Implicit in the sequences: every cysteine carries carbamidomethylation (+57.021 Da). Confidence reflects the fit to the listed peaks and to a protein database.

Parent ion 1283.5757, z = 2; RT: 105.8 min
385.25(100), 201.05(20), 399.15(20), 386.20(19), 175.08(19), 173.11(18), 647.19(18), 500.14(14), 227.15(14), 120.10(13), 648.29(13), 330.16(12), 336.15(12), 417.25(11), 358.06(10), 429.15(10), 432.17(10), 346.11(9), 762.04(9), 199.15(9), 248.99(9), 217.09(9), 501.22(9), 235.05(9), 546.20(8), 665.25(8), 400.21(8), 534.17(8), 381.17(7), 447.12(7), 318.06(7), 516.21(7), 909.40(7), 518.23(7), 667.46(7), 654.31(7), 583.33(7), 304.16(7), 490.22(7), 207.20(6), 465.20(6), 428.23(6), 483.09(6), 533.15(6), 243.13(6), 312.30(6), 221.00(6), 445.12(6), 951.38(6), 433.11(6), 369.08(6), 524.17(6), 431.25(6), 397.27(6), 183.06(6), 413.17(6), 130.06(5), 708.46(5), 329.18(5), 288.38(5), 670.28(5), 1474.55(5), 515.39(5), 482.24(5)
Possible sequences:
* SLESFTPEMASFSNEFDFDPLR, probability 99%
Modifications: none
Molecular formula: C115H164N26O39S
Explained intensity: 50%
Backbone bonds with an ion: 9 of 21
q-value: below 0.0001
Residues the ladder does not order: S1-L2, F5-T6, P7-E15, F16-F18
Explained peaks:
* 175.08 = y1
* 288.38 = y2
* 385.25 = y3
* 500.14 = y4
* 909.40 = y7
* 951.38 = y16 2+
* 201.05 = b2
* 330.16 = b3
* 417.25 = b4
* 665.25 = b6
* 482.24 = y4-H2O
* 483.09 = y4-NH3
* 183.06 = b2-H2O
* 399.15 = b4-H2O
* 546.20 = b5-H2O
* 173.11 = a2
* 647.19 = y5 or b6-H2O
* 762.04 = y6 or b7
* 120.10 = immonium F
* 386.20 = y3 isotope

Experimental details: The sample originates from Salmonella phage SPN3US. The sample: material: cells; medium: M9CA medium with glucose. enzyme=trypsin. Acquisition was done on Orbitrap Fusion Lumos. Expect fragment mass errors of up to 0.5 m/z.